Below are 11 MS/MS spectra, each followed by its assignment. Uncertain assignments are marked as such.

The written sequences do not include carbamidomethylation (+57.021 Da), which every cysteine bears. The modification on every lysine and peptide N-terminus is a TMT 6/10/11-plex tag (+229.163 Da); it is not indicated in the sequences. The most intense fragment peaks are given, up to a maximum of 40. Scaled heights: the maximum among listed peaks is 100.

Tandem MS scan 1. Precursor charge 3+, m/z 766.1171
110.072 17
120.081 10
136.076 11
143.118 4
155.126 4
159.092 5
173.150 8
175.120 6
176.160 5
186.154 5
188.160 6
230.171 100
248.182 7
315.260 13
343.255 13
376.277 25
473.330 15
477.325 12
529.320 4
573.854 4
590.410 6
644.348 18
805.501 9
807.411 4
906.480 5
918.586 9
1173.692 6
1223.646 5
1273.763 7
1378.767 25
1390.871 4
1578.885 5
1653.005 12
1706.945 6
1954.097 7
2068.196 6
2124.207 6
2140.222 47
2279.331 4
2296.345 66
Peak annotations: y1 at 376.277, y2 at 477.325, y3 at 590.410, y5 at 805.501, y6 at 918.586, y8 at 1390.871, y10 at 1653.005, y13 at 1954.097, b1 at 343.255, b3 at 529.320, b4 at 644.348, b5 at 807.411, b6 at 906.480, b8 at 1378.767, b10 at 1578.885, b11 at 1706.945, a1 at 315.260, precursor at 2296.345, Y immonium at 136.076, cleaved tag at 230.171
Interpretation: IGEDYVKDLSQLTK
Match confidence: almost certain
Close rivals: none close

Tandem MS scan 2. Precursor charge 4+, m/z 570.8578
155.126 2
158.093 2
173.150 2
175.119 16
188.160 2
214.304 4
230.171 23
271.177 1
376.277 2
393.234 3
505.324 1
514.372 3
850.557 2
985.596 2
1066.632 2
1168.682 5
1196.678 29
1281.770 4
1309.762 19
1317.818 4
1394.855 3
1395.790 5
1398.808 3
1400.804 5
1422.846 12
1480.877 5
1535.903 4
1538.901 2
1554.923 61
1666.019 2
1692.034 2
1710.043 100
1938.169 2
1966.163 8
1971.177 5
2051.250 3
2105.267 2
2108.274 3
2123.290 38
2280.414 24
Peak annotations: y1 at 376.277, y2 at 505.324, y10 at 1938.169, b8-H2O at 1400.804, precursor at 2280.414, cleaved tag at 230.171
Interpretation: IESQKLNFKEK
Match confidence: highly likely
Close rivals: none close

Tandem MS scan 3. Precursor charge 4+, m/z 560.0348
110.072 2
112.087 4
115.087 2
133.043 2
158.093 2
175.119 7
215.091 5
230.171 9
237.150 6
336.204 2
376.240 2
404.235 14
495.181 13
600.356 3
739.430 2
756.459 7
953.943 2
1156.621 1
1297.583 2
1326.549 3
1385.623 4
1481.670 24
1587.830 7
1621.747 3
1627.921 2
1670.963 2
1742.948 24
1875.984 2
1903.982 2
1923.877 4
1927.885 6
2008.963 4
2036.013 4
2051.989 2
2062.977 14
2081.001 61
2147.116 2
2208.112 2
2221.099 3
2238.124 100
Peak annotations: y1 at 175.119, y3 at 495.181, y8 at 1297.583, y10 at 1481.670, b2 at 404.235, b4 at 600.356, b5 at 756.459, b9 at 1156.621, b11 at 1627.921, b12 at 1742.948, y1-NH3 at 158.093, b5-NH3 at 739.430, a2 at 376.240, R-NH3 immonium at 112.087, C(cam) immonium at 133.043, cleaved tag at 230.171
Interpretation: SSPVRPSSEKNDCCR
Match confidence: almost certain
Close rivals: none close

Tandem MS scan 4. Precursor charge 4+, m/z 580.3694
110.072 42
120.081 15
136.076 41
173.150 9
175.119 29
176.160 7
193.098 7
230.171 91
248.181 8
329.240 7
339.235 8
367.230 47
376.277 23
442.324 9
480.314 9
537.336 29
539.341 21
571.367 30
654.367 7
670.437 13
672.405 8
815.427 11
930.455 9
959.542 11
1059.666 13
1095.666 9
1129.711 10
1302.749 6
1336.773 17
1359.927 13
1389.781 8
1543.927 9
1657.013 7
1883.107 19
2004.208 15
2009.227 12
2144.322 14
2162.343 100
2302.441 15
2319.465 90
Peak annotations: y1 at 175.119, y7 at 1359.927, b4 at 959.542, b10 at 2144.322, F immonium at 120.081, cleaved tag at 230.171
Interpretation: CKPDKLPLFKR
Match confidence: about even
Close rivals: none close

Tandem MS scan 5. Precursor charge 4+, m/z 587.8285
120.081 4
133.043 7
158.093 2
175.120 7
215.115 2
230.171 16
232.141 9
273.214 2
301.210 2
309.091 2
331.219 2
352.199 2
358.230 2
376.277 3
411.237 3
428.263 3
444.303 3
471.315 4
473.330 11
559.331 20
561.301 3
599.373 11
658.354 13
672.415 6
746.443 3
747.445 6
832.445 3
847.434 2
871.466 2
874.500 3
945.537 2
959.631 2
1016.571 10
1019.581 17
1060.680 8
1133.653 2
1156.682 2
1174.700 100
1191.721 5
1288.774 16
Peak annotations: y1 at 376.277, y2 at 473.330, y4 at 959.631, y5 at 1060.680, y6 at 1191.721, y7 at 1288.774, b1 at 331.219, b2 at 444.303, b3 at 559.331, b4 at 672.415, b5 at 832.445, y4-H2O(2+) at 471.315, y6-NH3 at 1174.700, C(cam) immonium at 133.043, cleaved tag at 230.171
Interpretation: TIDLCNNPMTKEPK
Match confidence: almost certain
Close rivals: none close

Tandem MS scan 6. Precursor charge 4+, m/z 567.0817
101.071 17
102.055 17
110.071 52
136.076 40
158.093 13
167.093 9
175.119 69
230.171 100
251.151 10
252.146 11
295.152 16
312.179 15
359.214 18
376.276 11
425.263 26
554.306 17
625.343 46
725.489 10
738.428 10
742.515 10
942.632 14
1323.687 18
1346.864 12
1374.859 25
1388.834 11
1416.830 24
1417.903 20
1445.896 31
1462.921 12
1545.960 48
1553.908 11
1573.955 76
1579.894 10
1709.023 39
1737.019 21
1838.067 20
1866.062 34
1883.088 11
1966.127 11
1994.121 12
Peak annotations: y1 at 175.119, y4 at 742.515, y6 at 942.632, b1 at 359.214, b7 at 1323.687, y1-NH3 at 158.093, y4-NH3 at 725.489, E immonium at 102.055, cleaved tag at 230.171
Interpretation: ETEFKDDSLPIKR
Match confidence: highly likely
Close rivals: none close

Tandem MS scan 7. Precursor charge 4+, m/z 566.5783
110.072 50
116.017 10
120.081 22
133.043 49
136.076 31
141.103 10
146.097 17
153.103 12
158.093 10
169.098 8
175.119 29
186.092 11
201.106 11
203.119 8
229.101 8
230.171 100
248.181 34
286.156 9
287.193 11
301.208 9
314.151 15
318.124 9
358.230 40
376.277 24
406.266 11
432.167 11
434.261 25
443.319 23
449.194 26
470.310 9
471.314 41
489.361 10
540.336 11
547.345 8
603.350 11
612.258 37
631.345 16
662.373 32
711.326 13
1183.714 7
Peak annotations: y1 at 376.277, y2 at 489.361, b1 at 301.208, H immonium at 110.072, cleaved tag at 230.171
Interpretation: APMVNPTLGVHEADLLK
Match confidence: about even
Close rivals: none close

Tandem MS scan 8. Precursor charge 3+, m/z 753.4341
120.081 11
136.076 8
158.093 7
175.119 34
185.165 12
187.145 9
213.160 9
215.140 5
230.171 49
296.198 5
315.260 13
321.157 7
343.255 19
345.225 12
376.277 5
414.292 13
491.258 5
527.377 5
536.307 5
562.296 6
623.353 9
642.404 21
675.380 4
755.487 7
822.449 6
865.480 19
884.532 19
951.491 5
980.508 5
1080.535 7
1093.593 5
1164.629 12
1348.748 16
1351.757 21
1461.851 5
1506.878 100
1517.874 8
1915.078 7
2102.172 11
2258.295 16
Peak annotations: y1 at 175.119, y3 at 345.225, b12 at 1517.874, y1-NH3 at 158.093, precursor at 2258.295, F immonium at 120.081, cleaved tag at 230.171
Interpretation: EAGFLRPVTIFGPIADVAR
Match confidence: about even
Close rivals: none close

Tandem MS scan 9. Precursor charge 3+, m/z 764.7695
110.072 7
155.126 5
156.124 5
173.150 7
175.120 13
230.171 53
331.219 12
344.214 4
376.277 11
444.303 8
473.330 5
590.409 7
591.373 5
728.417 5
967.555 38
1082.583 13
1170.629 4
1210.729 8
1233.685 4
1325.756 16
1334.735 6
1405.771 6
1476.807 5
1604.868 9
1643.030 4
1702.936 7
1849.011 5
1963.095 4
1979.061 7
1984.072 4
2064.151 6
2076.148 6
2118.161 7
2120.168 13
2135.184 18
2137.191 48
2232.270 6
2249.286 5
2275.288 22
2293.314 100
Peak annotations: y1 at 175.120, y6 at 967.555, y7 at 1082.583, y11 at 1849.011, b1 at 331.219, b2 at 444.303, b3 at 591.373, b6 at 1210.729, b7 at 1325.756, cleaved tag at 230.171
Interpretation: TIFFKDDGNYKTR
Match confidence: almost certain
Close rivals: none close

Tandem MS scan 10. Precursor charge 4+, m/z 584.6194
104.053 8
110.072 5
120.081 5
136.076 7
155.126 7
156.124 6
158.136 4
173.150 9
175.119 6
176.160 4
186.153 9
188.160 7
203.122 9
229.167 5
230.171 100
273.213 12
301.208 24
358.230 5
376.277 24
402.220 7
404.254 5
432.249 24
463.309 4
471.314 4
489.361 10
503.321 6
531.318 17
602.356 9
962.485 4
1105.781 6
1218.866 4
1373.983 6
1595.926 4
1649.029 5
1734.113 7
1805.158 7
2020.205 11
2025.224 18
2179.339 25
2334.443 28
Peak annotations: y1 at 376.277, y2 at 489.361, y6 at 1373.983, y10 at 1734.113, y11 at 1805.158, b1 at 301.208, b2 at 432.249, b3 at 531.318, b4 at 602.356, b8 at 962.485, a1 at 273.213, a2 at 404.254, a3 at 503.321, M immonium at 104.053, cleaved tag at 230.171
Interpretation: AMVASGSELGKKLK
Match confidence: almost certain
Close rivals: none close

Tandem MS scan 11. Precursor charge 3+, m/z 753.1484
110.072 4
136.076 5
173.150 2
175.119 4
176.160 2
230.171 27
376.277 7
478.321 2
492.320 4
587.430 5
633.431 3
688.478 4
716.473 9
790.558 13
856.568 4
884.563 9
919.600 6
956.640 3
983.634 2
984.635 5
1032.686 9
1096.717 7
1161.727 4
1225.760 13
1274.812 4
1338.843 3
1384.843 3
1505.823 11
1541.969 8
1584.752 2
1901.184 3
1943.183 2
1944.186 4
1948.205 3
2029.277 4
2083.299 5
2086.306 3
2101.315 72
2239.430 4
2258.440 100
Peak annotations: y1 at 376.277, y3 at 790.558, y4 at 919.600, y5 at 1032.686, y6 at 1161.727, y7 at 1274.812, y10 at 1541.969, b1 at 587.430, b2 at 716.473, b4 at 884.563, b5 at 983.634, b5(2+) at 492.320, b6 at 1096.717, b7 at 1225.760, b8 at 1338.843, a2 at 688.478, a4 at 856.568, cleaved tag at 230.171
Interpretation: KEPAVLELEGKK
Match confidence: almost certain
Close rivals: none close

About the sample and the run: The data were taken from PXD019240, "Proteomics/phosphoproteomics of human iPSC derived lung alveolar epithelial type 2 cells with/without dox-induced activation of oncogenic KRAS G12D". The sample is from Homo sapiens. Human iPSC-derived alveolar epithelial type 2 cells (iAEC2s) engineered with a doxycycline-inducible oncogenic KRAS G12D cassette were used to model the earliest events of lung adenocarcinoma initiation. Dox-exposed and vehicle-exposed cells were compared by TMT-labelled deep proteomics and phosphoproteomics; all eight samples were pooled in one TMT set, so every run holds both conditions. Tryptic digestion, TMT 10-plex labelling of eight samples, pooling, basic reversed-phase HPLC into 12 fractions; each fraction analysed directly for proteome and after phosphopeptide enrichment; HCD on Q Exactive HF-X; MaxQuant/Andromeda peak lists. Proteolytic enzyme: trypsin. Analysis was carried out on Q Exactive HF-X. Charge deconvolution was applied to those fragments whose charge was readable.